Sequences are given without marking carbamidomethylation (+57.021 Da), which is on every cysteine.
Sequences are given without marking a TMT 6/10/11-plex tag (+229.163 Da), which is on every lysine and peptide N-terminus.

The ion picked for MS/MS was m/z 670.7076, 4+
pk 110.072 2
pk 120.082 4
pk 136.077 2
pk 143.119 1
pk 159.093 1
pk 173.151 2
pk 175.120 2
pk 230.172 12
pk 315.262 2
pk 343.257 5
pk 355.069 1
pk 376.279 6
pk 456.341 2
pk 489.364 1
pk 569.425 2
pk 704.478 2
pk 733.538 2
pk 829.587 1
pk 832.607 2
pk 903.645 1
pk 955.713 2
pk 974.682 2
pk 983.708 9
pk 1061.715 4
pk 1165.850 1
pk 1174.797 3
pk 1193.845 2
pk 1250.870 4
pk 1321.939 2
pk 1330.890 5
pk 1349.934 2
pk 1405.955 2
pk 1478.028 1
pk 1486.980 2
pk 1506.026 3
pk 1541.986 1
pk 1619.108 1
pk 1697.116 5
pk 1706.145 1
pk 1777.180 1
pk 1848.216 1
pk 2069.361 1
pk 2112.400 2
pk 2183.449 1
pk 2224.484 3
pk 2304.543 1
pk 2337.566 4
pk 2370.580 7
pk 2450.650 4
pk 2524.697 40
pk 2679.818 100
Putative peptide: LILGKPLGVGVLSAAVKK
Est. probability: 99%
Chemical formula: C115[13C]16H231N25[15N]4O28
Monoisotopic mass: 2678.7962 Da
Protein: Selenide, water dikinase (selD, Q0K4H9)
Neutral mass: 2678.801 Da
Explained peaks:
230.172	intact tag
315.262	a1
343.257	b1
376.279	y1
456.341	b2
569.425	b3
704.478	y15+++
733.538	y2
832.607	y3
903.645	y4
955.713	a5
974.682	y5
983.708	b5
1061.715	y6
1165.850	a7
1174.797	y7
1193.845	b7
1250.870	b8
1321.939	a9
1330.890	y9
1349.934	b9
1478.028	a11
1486.980	y11
1506.026	b11
1619.108	b12
1697.116	y13
1706.145	b13
1777.180	b14
1848.216	b15
2224.484	y16
2304.543	b17
2337.566	y17
2679.818	precursor

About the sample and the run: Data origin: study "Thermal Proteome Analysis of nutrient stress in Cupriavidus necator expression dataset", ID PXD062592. The sample analysed here came from Cupriavidus necator H16. Recorded for this sample: strain: H16; material: cells. Digestion protease: trypsin. Which instrument? Q Exactive. Fragment m/z values are singly charged equivalents where a charge could be assigned, and as recorded otherwise.